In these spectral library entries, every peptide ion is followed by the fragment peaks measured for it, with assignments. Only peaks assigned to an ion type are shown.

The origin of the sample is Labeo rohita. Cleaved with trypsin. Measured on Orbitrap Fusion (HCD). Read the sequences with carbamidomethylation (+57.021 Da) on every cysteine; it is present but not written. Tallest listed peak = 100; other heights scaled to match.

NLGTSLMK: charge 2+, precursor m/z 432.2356
104.052	12	immonium M
129.101	55	y_1-H2O
130.085	19	y_1-NH3
147.112	38	y_1
200.138	100	a_2
228.133	12	b_2
278.152	26	y_2
359.189	9	internal-LGTS
369.175	6	b_4-NH3
391.234	9	y_3
478.265	15	y_4
579.309	9	y_5
618.324	9	y_6-H2O
636.333	64	y_6
749.413	7	y_7
ID confidence: secure

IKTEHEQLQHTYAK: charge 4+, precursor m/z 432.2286
101.070	5	immonium Q
110.070	41	immonium H
129.101	100	y_1-H2O
130.085	17	y_1-NH3
136.075	9	immonium Y
147.112	18	y_1
200.137	5	y_2-H2O
218.149	15	y_2
365.183	4	y_6-H2O 2+
368.155	8	internal-TEH
381.210	12	y_3
418.877	5	y_10 3+
482.258	14	y_4
495.575	4	y_12 3+
495.909	5	y_12 3+ iso1
496.250	4	internal-KTEH
538.275	4	y_13 3+
550.276	4	y_9-H2O 2+
601.302	10	y_5-H2O
619.314	14	y_5
627.813	11	y_10 2+
683.323	3	y_11-H2O 2+
683.829	4	y_11-NH3 2+
730.349	4	y_6-NH3
742.852	4	y_12 2+
747.365	5	y_6
860.461	4	y_7
866.419	4	b_7
ID confidence: secure

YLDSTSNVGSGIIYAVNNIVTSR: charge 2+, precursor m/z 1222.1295
136.074	15	immonium Y
175.117	9	y_1
249.157	15	a_2
262.148	12	y_2
277.152	10	b_2
301.148	5	internal-SNV
363.196	32	y_3
390.157	4	internal-STSN
392.178	14	b_3
461.199	4	b_4-H2O
462.264	31	y_4
479.210	7	b_4
562.248	7	b_5-H2O
575.345	7	y_5
580.259	4	b_5
649.281	5	b_6-H2O
689.387	11	y_6
763.323	6	b_7-H2O
764.310	6	b_7-NH3
781.331	9	b_7
803.431	42	y_7
862.389	8	b_8-H2O
880.400	23	b_8
902.499	28	y_8
973.535	45	y_9
1063.455	3	b_11-H2O
1064.455	6	b_11-NH3
1136.599	67	y_10
1177.532	6	b_12-NH3
1194.555	6	b_12
1249.682	55	y_11
1362.763	12	y_12
1419.787	27	y_13
1420.789	30	y_13 iso1
1506.818	19	y_14
1546.822	6	y_15-NH3
1563.840	85	y_15
1564.843	100	y_15 iso1
1662.904	12	y_16
1663.907	16	y_16 iso1
1776.943	6	y_17
ID confidence: secure

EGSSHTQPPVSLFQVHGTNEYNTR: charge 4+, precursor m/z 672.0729
102.054	11	a_1
110.070	19	immonium H
120.079	19	immonium F
136.074	16	immonium Y
169.132	11	internal-PV-CO
173.127	21	internal-SL-CO
175.117	14	y_1
197.126	9	internal-PV
201.122	9	internal-SL
276.131	9	internal-FQ
284.161	8	internal-PVS
355.145	14	b_7-H2O 2+
364.150	8	b_7 2+
390.207	12	y_3
403.671	17	b_8-H2O 2+
412.676	14	b_8 2+
452.690	11	b_9-NH3 2+
480.182	17	b_5-H2O
546.242	29	y_9 2+
581.231	23	b_6-H2O
653.656	32	y_17 3+
653.990	54	y_17 3+ iso1
709.283	100	b_7-H2O
727.297	42	b_7
733.339	35	y_12 2+
733.839	36	y_12 2+ iso1
789.880	13	y_13 2+
796.354	17	y_6
806.331	12	b_8-H2O
833.394	76	y_14 2+
882.928	24	y_15 2+
897.395	13	y_7
922.942	9	y_16-NH3 2+
931.453	41	y_16 2+
954.419	50	y_8
979.980	15	y_17 2+
980.480	21	y_17 2+ iso1
1091.476	56	y_9
1190.538	13	y_10
1191.538	14	y_10 iso1
ID confidence: secure